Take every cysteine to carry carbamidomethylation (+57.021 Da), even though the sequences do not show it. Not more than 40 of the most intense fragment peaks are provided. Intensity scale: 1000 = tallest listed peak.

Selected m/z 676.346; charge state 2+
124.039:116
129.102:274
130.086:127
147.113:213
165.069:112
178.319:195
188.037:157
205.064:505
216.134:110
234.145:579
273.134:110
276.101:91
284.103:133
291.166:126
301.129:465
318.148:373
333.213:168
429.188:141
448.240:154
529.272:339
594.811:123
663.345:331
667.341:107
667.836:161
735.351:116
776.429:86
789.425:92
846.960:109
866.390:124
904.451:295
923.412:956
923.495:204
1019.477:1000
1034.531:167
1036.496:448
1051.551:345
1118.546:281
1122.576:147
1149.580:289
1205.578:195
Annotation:
147.113	y1 +K
234.145	y2 +S
333.213	y3 +V
448.240	y4 +D
529.272	b5
789.425	b7 +FI
904.451	b8 +D
1019.477	b9 +D
1118.546	b10 +V
1205.578	b11 +S
129.102	y1-H2O
130.086	y1-NH3
216.134	y2-H2O
667.341	p-H2O++
667.836	p-NH3++
Best candidate: RTVGDFIDDVSK [99%]
Explained intensity: 41%
Bonds covered: 6 of 11
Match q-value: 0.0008
Measured neutral mass: 1350.677 Da
Order taken from the database: R1-D5, F6-I7
Looks chimeric with: GM[Oxidation]ILGMEDTVSGK [z=2] - b2 205.064, y3 291.166, b3 318.148, y7 735.351, y8 866.390, y9 923.412, y10 1036.496, y11 1149.580

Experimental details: Experimental condition: organism: Homo sapiens; method: Orbitrap Fusion Lumos, trypsin digest, EThcD. The digestion used trypsin. The fragments were produced by HCD.